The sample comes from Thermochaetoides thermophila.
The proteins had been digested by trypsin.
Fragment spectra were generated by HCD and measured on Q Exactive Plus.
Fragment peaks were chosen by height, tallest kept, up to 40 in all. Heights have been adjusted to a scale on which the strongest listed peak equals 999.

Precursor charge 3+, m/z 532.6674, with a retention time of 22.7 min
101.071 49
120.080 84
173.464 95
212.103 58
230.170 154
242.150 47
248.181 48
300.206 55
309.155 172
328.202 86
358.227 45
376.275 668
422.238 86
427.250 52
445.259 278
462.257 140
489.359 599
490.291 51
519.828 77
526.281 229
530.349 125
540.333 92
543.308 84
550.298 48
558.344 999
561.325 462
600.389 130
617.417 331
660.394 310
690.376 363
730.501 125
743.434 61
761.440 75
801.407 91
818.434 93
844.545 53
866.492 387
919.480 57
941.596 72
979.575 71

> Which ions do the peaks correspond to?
{"376.275": "y1 +K(tmt)", "489.359": "y2 +I", "617.417": "y3 +Q", "730.501": "y4 +L", "844.545": "y5 +N", "941.596": "y6 +P", "519.828": "y7²⁺ +P", "358.227": "b1 +(tmt)-Q", "445.259": "b2 +S", "558.344": "b3 +L", "866.492": "b6 +PPN", "979.575": "b7 +L", "600.389": "y3-NH3", "427.250": "b2-H2O", "540.333": "b3-H2O", "530.349": "a3", "212.103": "int. PN", "242.150": "int. LQ", "309.155": "int. PPN", "422.238": "int. LPPN", "550.298": "int. PPNLQ", "101.071": "imm. Q", "230.170": "whole tag"}

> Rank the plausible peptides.
(tmt)-QSLPPNLQIK(tmt)
How sure: 99%

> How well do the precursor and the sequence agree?
The deviation from the calculated m/z of 532.6677 is -0.5 ppm.

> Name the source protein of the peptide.
60S ribosomal protein L38-like protein (CTHT_0065470, G0SG89, Chaetomium thermophilum), residues 73 to 82.

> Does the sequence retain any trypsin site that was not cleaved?
No missed sites.

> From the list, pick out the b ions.
b1, b2, b3, b6 and b7.